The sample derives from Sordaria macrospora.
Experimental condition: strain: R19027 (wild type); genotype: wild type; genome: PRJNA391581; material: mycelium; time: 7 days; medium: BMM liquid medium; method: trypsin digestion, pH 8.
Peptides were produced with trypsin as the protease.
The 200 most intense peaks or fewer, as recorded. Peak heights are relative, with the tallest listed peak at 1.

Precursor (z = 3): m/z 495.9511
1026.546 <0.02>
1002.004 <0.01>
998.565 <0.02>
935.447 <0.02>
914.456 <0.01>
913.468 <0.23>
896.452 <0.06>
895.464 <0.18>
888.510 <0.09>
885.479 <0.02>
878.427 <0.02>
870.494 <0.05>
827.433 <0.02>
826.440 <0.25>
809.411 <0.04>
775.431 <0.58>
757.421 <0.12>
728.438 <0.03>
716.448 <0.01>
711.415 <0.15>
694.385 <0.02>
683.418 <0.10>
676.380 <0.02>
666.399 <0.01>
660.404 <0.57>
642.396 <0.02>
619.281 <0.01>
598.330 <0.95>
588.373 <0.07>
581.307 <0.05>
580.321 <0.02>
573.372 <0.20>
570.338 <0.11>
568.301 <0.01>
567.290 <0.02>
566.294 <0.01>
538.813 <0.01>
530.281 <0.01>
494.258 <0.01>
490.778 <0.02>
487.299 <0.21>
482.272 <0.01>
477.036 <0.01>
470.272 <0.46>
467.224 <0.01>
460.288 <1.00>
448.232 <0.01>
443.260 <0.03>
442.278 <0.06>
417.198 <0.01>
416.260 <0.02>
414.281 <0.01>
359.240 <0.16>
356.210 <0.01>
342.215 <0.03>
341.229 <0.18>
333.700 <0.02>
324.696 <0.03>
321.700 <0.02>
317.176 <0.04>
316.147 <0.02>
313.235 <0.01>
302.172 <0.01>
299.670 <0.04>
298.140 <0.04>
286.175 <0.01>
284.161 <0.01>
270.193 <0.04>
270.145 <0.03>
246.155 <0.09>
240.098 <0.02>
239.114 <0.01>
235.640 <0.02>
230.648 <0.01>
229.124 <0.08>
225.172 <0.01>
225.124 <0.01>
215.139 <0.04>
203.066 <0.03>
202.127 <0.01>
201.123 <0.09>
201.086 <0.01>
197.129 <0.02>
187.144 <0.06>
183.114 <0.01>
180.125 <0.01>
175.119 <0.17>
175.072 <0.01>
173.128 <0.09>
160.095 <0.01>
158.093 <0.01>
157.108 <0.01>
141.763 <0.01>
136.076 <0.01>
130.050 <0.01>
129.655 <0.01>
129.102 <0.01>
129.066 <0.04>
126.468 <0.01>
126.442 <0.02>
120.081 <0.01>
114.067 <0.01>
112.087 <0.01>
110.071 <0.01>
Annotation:
mz,ion
112.087,immonium R-NH3
157.108,y1-H2O
158.093,y1-NH3
173.128,internal SI-CO
175.072,internal DS-CO
175.119,y1
180.125,y3++
183.114,internal SI-H2O
187.144,internal IT-CO
197.129,internal IT-H2O
201.086,internal AE
201.123,internal SI
202.127,internal SI iso1
203.066,internal DS
215.139,internal IT
230.648,y4++
235.640,b4++
246.155,y2
270.193,b2
284.161,internal SIT-H2O
286.175,internal TLA
299.670,b5++
302.172,internal SIT
313.235,a3
321.700,y6-H2O++
341.229,b3
342.215,y3-NH3
356.210,b6++
359.240,y3
417.198,internal DSIT
442.278,y4-H2O
443.260,y4-NH3
448.232,b8-H2O++
460.288,y4
470.272,b4
570.338,a5
573.372,y5
580.321,b5-H2O
581.307,b5-NH3
598.330,b5
642.396,y6-H2O
660.404,y6
683.418,a6
694.385,b6-NH3
711.415,b6
757.421,y7-H2O
775.431,y7
809.411,b7-NH3
826.440,b7
885.479,a8
888.510,y8
895.464,b8-H2O
896.452,b8-NH3
913.468,b8
998.565,y9-H2O
Possible identities: {"RLAEQLDSITLAR": 0.99}
Modifications: none; Chemical formula: C63H112N20O21; Calculated monoisotopic mass: 1484.8311 Da; Precursor error: +0.3 ppm; Bonds covered: 11 of 12; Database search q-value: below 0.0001; Order not fixed by the main ion series: R1-L2